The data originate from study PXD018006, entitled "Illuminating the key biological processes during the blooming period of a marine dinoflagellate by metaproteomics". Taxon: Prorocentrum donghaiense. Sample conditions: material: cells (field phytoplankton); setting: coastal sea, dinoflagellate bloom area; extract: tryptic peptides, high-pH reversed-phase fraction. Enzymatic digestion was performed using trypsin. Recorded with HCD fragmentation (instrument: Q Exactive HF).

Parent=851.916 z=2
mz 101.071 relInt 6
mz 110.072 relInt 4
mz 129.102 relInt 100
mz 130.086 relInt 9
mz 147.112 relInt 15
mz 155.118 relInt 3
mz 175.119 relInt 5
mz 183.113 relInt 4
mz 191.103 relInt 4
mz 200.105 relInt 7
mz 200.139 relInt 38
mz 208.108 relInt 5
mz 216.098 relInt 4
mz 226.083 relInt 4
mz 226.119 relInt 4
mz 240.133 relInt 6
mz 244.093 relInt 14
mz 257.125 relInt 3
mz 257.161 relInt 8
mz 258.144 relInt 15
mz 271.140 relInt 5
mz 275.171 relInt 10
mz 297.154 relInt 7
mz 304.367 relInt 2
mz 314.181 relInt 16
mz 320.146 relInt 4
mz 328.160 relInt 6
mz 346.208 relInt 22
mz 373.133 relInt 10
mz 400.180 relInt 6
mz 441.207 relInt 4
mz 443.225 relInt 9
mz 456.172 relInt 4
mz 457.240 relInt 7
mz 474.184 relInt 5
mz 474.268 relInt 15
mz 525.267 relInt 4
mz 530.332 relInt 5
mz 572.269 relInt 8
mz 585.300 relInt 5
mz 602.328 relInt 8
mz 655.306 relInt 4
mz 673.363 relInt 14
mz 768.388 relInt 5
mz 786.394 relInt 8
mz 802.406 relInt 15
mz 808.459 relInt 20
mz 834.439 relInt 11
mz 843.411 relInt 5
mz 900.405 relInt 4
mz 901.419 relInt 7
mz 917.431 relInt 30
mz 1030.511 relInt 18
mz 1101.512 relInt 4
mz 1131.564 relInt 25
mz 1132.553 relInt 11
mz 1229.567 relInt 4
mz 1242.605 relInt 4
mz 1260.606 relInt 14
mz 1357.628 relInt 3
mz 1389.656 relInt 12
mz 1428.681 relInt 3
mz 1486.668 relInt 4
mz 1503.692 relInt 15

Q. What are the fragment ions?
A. y1 (147.11) | y2 (275.17) | y3 (346.21) | y4 (474.27) | y5 (602.33) | y6 (673.36) | y7 (802.41) | y8 (917.43) | y9 (1030.51) | y10 (1131.56) | y11 (1260.61) | y12 (1389.66) | y13 (1503.69) | b2 (200.14) | b3 (314.18) | b4 (443.23) | b5 (572.27) | b7 (786.39) | b8 (901.42) | b10 (1101.51) | b11 (1229.57) | b12 (1357.63) | y1-H2O (129.10) | y1-NH3 (130.09) | y2-H2O (257.16) | y2-NH3 (258.14) | y4-NH3 (457.24) | y5-NH3 (585.30) | y8-NH3 (900.41) | y11-H2O (1242.61) | y13-NH3 (1486.67) | b2-NH3 (183.11) | b3-NH3 (297.15) | b6-H2O (655.31) | b7-H2O (768.39) | precursor-NH3++ (843.41) | int AQ (200.11) | int NE-CO (216.10) | int NE-H2O (226.08) | int NE (244.09) | int QQ (257.13) | int AQQ (328.16) | int NEE (373.13) | int NEET (474.18) | imm. Q (101.07)

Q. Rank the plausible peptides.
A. AKNEETIDEAQQAQK (prob. 99%)

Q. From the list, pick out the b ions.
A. b2, b3, b4, b5, b7, b8, b10, b11 and b12.